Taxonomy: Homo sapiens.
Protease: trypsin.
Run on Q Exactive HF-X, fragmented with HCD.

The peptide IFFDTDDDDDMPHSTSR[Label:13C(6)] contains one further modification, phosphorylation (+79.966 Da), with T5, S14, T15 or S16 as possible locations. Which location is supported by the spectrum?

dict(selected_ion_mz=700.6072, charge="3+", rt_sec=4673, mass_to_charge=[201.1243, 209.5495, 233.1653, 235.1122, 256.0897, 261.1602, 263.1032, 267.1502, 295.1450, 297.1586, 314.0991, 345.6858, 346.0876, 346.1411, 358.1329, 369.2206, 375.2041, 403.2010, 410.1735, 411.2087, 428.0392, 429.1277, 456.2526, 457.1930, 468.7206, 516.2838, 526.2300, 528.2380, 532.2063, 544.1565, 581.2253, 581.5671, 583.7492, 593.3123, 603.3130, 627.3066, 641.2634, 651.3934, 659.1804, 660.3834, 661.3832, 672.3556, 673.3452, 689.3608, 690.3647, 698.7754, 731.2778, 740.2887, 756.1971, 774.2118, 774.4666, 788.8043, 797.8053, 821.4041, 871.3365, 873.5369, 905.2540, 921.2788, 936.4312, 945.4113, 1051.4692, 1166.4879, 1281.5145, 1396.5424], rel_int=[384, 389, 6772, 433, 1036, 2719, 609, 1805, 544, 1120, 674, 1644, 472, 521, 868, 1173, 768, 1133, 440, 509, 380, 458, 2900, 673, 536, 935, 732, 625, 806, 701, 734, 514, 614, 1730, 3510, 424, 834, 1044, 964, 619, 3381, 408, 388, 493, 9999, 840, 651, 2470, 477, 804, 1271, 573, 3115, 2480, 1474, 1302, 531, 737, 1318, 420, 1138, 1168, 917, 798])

A fit to y4 at 456.2526, y6 at 690.3647 and y7 at 821.4041 is obtained with T5 and not with S14. A fit to y4 at 456.2526, y6 at 690.3647 and y7 at 821.4041 is obtained with T5 and not with T15. y4 at 456.2526, y6 at 690.3647 and y7 at 821.4041 can be explained by T5 but not by S16. It sits on T5: IFFDT[Phospho]DDDDDMPHSTSR[Label:13C(6)].

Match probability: 99%
Identified fragments: 690.36 [y6] | 233.17 [a2] | 797.81 [y14-H3PO4²⁺] | 456.25 [y4] | 261.16 [b2] | 821.40 [y7] | 740.29 [y13-H3PO4²⁺] | 267.15 [internal-FF-CO] | 593.31 [y5] | 345.69 [y6²⁺] | 871.34 [y15-H3PO4²⁺] | 936.43 [y8] | 369.22 [y3] | 1166.49 [y10] | 1051.47 [y9] | 297.16 [y5²⁺] | 1281.51 [y11] | 698.78 [y12²⁺] | 641.26 [y11²⁺] | 1396.54 [y12] | 526.23 [y9²⁺] | 583.75 [y10²⁺] | 263.10 [internal-FD] | 295.15 [internal-FF] | 468.72 [y8²⁺] | 411.21 [y7²⁺] | 346.09 [internal-DDD] | 410.17 [internal-FFD] | 672.36 [y6-H2O]